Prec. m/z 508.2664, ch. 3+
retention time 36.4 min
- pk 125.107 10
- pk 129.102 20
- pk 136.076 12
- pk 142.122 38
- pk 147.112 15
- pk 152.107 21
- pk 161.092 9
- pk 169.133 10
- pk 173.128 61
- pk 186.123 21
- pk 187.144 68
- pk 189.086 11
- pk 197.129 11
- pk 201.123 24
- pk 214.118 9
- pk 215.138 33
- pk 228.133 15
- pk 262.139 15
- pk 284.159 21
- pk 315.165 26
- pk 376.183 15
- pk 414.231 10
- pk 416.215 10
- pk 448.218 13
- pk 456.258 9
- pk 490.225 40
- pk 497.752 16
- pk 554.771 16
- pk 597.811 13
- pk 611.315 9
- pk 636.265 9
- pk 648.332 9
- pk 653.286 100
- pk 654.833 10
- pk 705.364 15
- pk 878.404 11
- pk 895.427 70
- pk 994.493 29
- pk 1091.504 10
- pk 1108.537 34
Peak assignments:
129.102,y1-H2O
136.076,immonium Y
147.112,y1
161.092,int TS-CO
173.128,int SL-CO
186.123,int NV-CO
187.144,a2
189.086,int TS
197.129,b2-H2O
201.123,int SL
214.118,int NV
215.138,b2
228.133,int LN
262.139,y2
284.159,b3-H2O
315.165,int SLN
376.183,y3
416.215,int TSLN
448.218,y6++
456.258,int NVK[+114.0429]
490.225,y4
497.752,y7++
554.771,y8++
611.315,y9++
636.265,y5-NH3
653.286,y5
654.833,y10++
878.404,y6-NH3
895.427,y6
994.493,y7
1091.504,y8-NH3
1108.537,y8
Possible peptides:
- LTSLNVK[+114.0429]YNNDK, very strong, 99%
Modifications: a diglycine remnant of ubiquitin on K7
Cleavages seen: 10 of 11
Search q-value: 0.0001

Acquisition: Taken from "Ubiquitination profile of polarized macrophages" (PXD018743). Organism: Mus musculus. Conditions of this sample: material: macrophages; treatment: interleukin-4; extract: K-ε-GG ubiquitin remnant peptide enrichment. Enzyme used for proteolysis: trypsin. The instrument in this experiment was Q Exactive; ions were fragmented by HCD.